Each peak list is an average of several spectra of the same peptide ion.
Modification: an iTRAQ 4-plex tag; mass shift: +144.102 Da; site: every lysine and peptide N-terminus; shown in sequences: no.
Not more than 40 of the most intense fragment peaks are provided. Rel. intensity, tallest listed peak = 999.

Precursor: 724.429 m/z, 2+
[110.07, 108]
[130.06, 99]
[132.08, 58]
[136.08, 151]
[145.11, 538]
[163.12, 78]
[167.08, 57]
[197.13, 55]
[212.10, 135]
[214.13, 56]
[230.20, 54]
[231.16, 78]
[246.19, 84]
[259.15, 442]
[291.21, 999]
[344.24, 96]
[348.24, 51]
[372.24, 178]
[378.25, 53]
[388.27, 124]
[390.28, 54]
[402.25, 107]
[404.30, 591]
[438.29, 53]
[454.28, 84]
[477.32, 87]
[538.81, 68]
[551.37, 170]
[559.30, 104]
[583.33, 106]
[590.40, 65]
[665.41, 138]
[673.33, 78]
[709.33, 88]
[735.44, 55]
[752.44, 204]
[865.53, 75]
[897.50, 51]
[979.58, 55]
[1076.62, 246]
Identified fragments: 291.21: y1 +K, 404.30: y2 +L, 551.37: y3 +F, 665.41: y4 +N, 752.44: y5 +S, 865.53: y6 +L, 979.58: y7 +N, 1076.62: y8 +P, 538.81: y8++, 259.15: b1 +N, 372.24: b2 +I, 583.33: b4 +PN, 897.50: b7 +LSN, 231.16: a1, 344.24: a2, 212.10: internal-PN, 673.33: internal-PNLSNF, 145.11: cleaved tag
Putative peptide: NIPNLSNFLK, confident, 99%
Modified residues: only the fixed ones; Elemental formula: C61[13C]6H110N16[15N]2O17; Monoisotopic mass: 1446.8438 Da

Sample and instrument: The sample analysed here came from Plasmodium falciparum. Precursor fragmentation: HCD.